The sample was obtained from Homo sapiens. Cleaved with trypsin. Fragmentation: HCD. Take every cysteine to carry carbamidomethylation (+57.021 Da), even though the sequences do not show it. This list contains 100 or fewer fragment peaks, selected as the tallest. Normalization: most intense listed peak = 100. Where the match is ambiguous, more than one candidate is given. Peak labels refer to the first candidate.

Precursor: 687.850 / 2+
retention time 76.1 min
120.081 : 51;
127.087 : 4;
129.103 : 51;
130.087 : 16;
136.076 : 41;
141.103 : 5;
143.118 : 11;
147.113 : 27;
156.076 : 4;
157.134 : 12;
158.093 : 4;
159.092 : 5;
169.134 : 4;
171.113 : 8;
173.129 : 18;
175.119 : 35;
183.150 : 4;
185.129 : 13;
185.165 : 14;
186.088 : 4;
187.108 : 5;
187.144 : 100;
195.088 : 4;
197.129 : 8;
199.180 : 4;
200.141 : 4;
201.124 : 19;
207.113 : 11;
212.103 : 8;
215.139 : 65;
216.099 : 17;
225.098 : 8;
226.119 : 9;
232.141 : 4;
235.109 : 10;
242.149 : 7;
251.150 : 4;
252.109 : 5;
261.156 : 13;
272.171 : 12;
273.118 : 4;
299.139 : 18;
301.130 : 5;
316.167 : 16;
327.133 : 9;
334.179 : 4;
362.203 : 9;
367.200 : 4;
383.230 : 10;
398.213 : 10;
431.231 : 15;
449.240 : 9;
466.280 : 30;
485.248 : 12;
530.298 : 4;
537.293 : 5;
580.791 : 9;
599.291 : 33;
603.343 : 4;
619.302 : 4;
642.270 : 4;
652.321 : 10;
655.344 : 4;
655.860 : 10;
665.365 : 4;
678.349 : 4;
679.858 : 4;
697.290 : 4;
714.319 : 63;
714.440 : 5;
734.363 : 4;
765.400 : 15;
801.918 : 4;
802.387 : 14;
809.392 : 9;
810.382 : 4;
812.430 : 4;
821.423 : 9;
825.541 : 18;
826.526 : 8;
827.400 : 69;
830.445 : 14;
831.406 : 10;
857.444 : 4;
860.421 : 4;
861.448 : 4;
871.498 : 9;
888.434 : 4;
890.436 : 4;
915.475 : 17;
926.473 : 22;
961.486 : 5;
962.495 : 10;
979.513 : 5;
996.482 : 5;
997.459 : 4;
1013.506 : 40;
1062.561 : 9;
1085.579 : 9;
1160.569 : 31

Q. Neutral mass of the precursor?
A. The expression (m/z − 1.00728) × 2 evaluates to 1373.685 Da.

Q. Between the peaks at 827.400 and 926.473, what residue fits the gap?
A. Peak-to-peak difference 99.073; matches valine (V), residue mass 99.068.

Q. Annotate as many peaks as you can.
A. 120.081 Imm-F, 129.103 y1-18, 130.087 y1-17, 147.113 y1, 187.108 int(SV), 187.144 a2, 197.129 b2-18, 207.113 int(FS-28), 215.139 b2, 225.098 int(SH), 235.109 int(FS), 252.109 int(HN), 261.156 y2, 316.167 int(FSV-18), 334.179 int(FSV), 398.213 y3, 431.231 b4-18, 449.240 b4, 485.248 y4, 530.298 b5-18, 580.791 y10^2, 599.291 y5, 697.290 y6-17, 714.319 y6, 809.392 y7-18, 810.382 y7-17, 827.400 y7, 926.473 y8, 996.482 y9-17, 1013.506 y9, 1160.569 y10

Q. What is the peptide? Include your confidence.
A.
1) TLFSVIN[+0.9840]NSHNK - probable, 85%
2) TLFSVINN[+0.9840]SHNK - outside chance, 5%